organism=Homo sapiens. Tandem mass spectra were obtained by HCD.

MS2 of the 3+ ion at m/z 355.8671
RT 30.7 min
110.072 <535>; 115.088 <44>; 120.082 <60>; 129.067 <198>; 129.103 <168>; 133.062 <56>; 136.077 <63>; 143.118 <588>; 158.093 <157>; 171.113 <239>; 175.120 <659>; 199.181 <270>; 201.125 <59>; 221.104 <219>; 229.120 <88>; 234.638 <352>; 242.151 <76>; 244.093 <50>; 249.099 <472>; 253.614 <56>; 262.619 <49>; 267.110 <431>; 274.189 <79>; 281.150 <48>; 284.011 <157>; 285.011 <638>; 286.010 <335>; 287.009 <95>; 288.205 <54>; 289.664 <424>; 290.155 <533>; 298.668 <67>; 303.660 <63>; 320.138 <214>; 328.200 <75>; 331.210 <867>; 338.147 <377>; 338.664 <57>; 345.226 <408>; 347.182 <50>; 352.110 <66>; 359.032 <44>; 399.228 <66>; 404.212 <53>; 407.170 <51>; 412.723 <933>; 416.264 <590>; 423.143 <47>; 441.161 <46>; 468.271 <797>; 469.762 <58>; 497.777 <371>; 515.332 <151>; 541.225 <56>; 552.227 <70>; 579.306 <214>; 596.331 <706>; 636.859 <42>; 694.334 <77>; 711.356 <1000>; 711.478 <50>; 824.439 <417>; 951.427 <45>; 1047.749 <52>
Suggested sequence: AGLLDQHGVR
Estimated confidence: confident, 99%
Calculated mass: 1064.5727 Da
Explained intensity: 59%
Source protein: Prostamide/prostaglandin F synthase (PRXL2B, Q8TBF2)
Species: Homo sapiens
Precursor neutral mass: 1064.579 Da
Residues the ladder does not order: none
Annotated peaks:
175.12,y1
274.19,y2
331.21,y3
468.27,y4
234.64,y4++
596.33,y5
298.67,y5++
711.36,y6
824.44,y7
412.72,y7++
497.78,y9++
129.07,b2
242.15,b3
158.09,y1-NH3
579.31,y5-NH3
290.16,y5-NH3++
694.33,y6-NH3
404.21,y7-NH3++
143.12,int(GL-CO)
171.11,int(GL)
201.13,int(LD-CO)
229.12,int(LD)
244.09,int(DQ)
399.23,int(GLLD)
110.07,imm H